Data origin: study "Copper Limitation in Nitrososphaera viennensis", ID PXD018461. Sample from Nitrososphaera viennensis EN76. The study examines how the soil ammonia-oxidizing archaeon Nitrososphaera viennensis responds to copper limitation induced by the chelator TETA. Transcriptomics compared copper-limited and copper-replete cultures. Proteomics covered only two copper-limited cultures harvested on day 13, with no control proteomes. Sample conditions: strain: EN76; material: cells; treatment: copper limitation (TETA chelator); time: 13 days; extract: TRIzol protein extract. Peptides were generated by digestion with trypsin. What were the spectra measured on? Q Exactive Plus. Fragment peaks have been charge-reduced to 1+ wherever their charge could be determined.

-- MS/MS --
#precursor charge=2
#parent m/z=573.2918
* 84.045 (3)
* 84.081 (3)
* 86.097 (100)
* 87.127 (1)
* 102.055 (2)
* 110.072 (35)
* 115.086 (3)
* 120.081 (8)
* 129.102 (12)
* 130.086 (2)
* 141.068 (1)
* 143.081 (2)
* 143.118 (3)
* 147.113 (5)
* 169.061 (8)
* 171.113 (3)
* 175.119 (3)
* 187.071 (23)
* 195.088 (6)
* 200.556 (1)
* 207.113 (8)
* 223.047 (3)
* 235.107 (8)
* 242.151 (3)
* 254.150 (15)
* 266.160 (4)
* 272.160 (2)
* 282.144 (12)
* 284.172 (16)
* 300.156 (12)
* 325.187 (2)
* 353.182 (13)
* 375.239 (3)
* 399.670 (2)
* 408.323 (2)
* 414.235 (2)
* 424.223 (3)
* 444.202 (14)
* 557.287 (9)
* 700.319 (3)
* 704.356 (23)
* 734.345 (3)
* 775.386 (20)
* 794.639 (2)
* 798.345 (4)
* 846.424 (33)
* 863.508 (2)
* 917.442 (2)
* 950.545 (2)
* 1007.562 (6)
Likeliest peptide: EGIAAFLC(+57.02)HK
Reliability: 0.99
Modified residues: carbamidomethylation on C8 | Formula: C51H80N14O14S | Theoretical neutral mass: 1144.5699 Da | Intensity explained: 83% | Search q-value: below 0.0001 | Organism: Nitrososphaera viennensis | Precursor neutral mass: 1144.569 Da | Residues whose order the peaks leave open: E1-G2
Explained peaks: imm E-H2O at 84.045, imm K-NH3 at 84.081, imm L/I at 86.097, a1 at 102.055, imm H at 110.072, internal AA-CO at 115.086, imm F at 120.081, y1-H2O at 129.102, y1-NH3 at 130.086, internal AA at 143.081, internal GI-CO at 143.118, y1 at 147.113, b2-H2O at 169.061, internal GI at 171.113, b2 at 187.071, internal GIA at 242.151, y2-H2O at 266.160, a3 at 272.160, b3-H2O at 282.144, y2 at 284.172, b3 at 300.156, b4-H2O at 353.182, b5-H2O at 424.223, y3 at 444.202, y4 at 557.287, y5 at 704.356, y6 at 775.386, y7 at 846.424